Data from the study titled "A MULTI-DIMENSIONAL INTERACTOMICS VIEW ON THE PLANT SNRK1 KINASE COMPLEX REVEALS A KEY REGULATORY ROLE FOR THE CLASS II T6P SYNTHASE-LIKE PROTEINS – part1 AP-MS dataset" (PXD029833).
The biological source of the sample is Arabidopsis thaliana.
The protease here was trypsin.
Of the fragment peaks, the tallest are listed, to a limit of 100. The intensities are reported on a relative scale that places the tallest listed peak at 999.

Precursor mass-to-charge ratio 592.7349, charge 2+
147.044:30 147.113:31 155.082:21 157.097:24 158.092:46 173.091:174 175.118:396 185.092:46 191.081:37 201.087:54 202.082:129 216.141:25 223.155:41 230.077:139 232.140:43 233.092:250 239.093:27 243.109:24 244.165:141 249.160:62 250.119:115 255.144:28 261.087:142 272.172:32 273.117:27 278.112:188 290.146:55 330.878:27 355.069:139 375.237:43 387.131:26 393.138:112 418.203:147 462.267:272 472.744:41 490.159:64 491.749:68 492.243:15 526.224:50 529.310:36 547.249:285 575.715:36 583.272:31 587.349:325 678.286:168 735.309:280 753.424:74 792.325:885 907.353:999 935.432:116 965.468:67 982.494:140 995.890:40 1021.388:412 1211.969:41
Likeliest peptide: YNDGGMEQDR, firm, 99%
Modified residues: none | Formula: C46H69N15O20S | Calculated mass: 1183.4564 Da | Error: -1.0 ppm | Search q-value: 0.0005 | Termini: one end was not made by the enzyme
Peak identities: {"158.092": "y1-NH3", "175.118": "y1", "202.082": "internal ND-CO", "230.077": "internal ND", "250.119": "a2", "261.087": "b2-NH3", "273.117": "y2-NH3", "278.112": "b2", "290.146": "y2", "393.138": "b3", "418.203": "y3", "490.159": "b5-NH3", "547.249": "y4", "678.286": "y5", "735.309": "y6", "792.325": "y7", "907.353": "y8", "1021.388": "y9"}